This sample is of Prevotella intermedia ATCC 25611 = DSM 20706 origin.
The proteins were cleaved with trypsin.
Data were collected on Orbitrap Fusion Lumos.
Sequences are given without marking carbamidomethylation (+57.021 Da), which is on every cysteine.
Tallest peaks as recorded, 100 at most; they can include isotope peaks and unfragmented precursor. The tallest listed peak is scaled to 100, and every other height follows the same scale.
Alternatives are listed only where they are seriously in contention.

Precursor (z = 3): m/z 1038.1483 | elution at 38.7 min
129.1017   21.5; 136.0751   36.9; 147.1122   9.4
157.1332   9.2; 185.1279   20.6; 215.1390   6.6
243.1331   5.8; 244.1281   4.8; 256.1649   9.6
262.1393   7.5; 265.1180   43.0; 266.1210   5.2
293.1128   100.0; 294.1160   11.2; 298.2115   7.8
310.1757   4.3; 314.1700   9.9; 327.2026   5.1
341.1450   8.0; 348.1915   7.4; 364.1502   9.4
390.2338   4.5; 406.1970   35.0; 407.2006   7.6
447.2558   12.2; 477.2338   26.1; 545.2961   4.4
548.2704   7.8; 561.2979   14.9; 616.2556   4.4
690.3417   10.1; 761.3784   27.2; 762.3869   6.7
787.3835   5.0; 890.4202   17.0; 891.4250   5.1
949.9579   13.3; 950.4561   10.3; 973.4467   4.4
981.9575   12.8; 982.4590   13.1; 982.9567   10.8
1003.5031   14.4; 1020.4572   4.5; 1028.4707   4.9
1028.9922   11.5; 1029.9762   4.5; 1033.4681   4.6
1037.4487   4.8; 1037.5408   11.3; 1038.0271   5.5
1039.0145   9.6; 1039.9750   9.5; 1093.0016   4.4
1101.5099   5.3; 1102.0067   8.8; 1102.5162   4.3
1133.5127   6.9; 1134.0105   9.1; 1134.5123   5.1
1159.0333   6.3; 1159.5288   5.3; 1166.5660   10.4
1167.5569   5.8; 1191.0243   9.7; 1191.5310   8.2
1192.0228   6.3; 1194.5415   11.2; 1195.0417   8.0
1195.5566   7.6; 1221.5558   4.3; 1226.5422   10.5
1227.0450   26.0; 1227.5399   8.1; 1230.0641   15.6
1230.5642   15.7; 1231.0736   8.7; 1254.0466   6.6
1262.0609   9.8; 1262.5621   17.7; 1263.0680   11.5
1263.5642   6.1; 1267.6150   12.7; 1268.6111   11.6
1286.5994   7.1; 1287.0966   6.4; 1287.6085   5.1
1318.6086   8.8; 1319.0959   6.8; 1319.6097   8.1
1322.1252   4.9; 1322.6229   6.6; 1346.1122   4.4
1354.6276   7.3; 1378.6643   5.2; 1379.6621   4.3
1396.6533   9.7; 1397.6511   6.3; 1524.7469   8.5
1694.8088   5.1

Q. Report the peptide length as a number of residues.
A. Its length is 28 residues.

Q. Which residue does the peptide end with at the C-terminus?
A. Lysine, i.e. K.

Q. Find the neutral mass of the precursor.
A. 3111.423 Da = 3 × (m/z − 1.00728).

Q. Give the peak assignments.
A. 147.1122 y1, 262.1393 y2, 390.2338 y3, 447.2558 y4, 561.2979 y5, 690.3417 y6, 761.3784 y7, 890.4202 y8, 1003.5031 y9, 1166.5660 y10, 1267.6150 y11, 1396.6533 y12, 1524.7469 y13, 981.9575 y17(2+), 1133.5127 y20(2+), 1191.0243 y21(2+), 1226.5422 y22(2+), 1262.0609 y23(2+), 1318.6086 y24(2+), 293.1128 b2, 406.1970 b3, 477.2338 b4, 129.1017 y1-H2O, 244.1281 y2-H2O, 949.9579 y17-CH4SO(2+), 973.4467 y17-NH3(2+), 1101.5099 y20-CH4SO(2+), 1194.5415 y22-CH4SO(2+), 1230.0641 y23-CH4SO(2+), 1286.5994 y24-CH4SO(2+), 265.1180 a2, 157.1332 int. IA-CO, 185.1279 int. IA, 215.1390 int. EI-CO, 243.1331 int. EI, 256.1649 int. ALA, 298.2115 int. IAL, 314.1700 int. EIA, 327.2026 int. ALAA, 136.0751 immonium Y, 266.1210 a2+i, 294.1160 b2+i, 407.2006 b3+i, 762.3869 y7+i, 891.4250 y8+i, 950.4561 y17-CH4SO(2+)+i, 982.4590 y17(2+)+i, 982.9567 y17(2+)+2i, 1102.0067 y20-CH4SO(2+)+i, 1102.5162 y20-CH4SO(2+)+2i, 1134.0105 y20(2+)+i, 1134.5123 y20(2+)+2i, 1191.5310 y21(2+)+i, 1192.0228 y21(2+)+2i, 1195.0417 y22-CH4SO(2+)+i, 1227.0450 y22(2+)+i, 1227.5399 y22(2+)+2i, 1230.5642 y23-CH4SO(2+)+i, 1231.0736 y23-CH4SO(2+)+2i, 1262.5621 y23(2+)+i, 1263.0680 y23(2+)+2i, 1263.5642 y23(2+)+3i, 1268.6111 y11+i, 1287.0966 y24-CH4SO(2+)+i, 1287.6085 y24-CH4SO(2+)+2i, 1397.6511 y12+i

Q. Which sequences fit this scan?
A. YEIALAADSTN[Deamidated]GFSM[Oxidation]KETYLEAENGKDK
How sure: confident
Alternative assignments: none

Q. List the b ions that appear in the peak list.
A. b2, b3 and b4.